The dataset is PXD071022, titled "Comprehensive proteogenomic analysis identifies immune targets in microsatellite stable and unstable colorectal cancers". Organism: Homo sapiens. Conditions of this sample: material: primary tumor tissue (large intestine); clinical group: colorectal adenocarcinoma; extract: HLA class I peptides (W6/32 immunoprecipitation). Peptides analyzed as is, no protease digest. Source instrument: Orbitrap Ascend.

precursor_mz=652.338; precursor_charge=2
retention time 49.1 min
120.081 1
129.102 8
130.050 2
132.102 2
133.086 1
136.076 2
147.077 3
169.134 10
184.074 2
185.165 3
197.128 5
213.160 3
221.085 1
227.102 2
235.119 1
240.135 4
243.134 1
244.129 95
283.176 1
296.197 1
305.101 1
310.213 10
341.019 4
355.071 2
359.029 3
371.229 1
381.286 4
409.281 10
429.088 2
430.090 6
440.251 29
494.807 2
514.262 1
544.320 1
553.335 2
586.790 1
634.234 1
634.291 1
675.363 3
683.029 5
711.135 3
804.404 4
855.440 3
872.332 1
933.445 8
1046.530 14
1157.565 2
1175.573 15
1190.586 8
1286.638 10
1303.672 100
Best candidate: KELEEMQQRL
Reliability: probable
Modifications: none
Molecular formula: C54H94N16O19S
Explained intensity: 38%
Bond coverage: 7 of 9
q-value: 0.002
From protein: Differentially expressed in FDCP 6 homolog (DEF6, Q9H4E7)
Species: Homo sapiens
Measured neutral mass: 1302.661 Da
Residues whose order the peaks leave open: Q7-R9
Fragment matches:
132.102 → y1
240.135 → b2-H2O
371.229 → b3
544.320 → y4
586.790 → b9^2
675.363 → y5
804.404 → y6
933.445 → y7
1046.530 → y8
1157.565 → y9-H2O
1175.573 → y9
1303.672 → parent